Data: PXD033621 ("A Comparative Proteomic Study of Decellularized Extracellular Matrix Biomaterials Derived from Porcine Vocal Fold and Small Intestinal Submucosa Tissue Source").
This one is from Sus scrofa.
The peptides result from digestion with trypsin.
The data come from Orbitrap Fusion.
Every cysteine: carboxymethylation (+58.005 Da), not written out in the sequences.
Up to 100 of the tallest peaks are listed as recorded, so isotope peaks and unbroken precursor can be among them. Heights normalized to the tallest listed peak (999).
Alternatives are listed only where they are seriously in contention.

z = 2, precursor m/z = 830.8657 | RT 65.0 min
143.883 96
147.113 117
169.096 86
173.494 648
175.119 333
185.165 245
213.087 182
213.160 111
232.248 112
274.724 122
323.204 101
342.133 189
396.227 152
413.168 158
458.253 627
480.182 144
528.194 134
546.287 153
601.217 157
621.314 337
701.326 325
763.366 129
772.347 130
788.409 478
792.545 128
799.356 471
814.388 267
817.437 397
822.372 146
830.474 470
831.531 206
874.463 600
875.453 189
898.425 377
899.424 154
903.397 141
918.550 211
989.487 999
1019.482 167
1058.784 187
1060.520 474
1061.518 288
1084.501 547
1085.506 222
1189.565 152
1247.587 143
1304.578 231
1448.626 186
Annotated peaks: y(1) +R 175.119, y(3) +PW 458.253, y(4) +Y 621.314, y(6) +PV 817.437, y(7) +G 874.463, y(8) +N[Deamidated] 989.487, y(9) +A 1060.520, y(10) +E 1189.565, y(12)^2 +PD 701.326, b(6) 601.217, DP internal 213.087, PDE internal 342.133, PDEA internal 413.168, PDEAN[Deamidated] internal 528.194, y(9) 13C 1061.518
Leading candidate: SGDPDEAN[Deamidated]GPVYPWR
Match confidence: high, 99%
Next best: none close
Molecular formula: C73H101N19O26; Explained intensity: 42%; Bond coverage: 9 of 14; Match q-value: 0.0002; Order not shown by the fragments: S1-D3, P4-D5, P10-V11, P13-W14